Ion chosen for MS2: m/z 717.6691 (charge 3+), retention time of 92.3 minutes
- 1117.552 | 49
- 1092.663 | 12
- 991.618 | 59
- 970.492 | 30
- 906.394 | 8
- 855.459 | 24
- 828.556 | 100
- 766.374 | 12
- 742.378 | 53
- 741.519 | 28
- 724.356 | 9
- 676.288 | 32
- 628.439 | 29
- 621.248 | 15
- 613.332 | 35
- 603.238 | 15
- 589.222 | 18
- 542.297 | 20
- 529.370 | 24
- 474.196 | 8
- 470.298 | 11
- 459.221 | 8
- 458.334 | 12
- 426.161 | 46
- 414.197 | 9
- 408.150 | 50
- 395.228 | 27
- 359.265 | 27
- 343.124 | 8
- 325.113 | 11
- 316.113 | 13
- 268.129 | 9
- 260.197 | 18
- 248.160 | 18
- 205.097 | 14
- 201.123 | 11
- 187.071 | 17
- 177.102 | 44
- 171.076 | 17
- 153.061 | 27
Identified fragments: y2 at 248.16 | y3 at 395.23 | y4 at 542.30 | y5 at 613.33 | y6 at 742.38 | y7 at 855.46 | y8 at 970.49 | y9 at 1117.55 | b2 at 205.10 | b6 at 621.25 | b9 at 906.39 | y6-H2O at 724.36 | b6-H2O at 603.24 | a2 at 177.10 | internal GEE at 316.11 | internal PSTQ at 414.20 | internal PSTQFD at 676.29
Best match: GFGEETPSTQFDIEAFFTK, probability 99%
Mods: none; Mass error: +0.5 ppm; Bonds covered: 11 of 18; Protein: La domain-containing protein (SMACR_00921, A0A8S8ZVZ3); Position in protein: 186-204; Organism: Sordaria macrospora

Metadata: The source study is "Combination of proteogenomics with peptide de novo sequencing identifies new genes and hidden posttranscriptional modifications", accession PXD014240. Taxon: Sordaria macrospora. Experimental condition: strain: R19027 (wild type); genotype: wild type; genome: PRJNA391581; material: mycelium; time: 7 days; medium: BMM liquid medium; method: trypsin digestion, pH 8. The proteins had been digested by trypsin.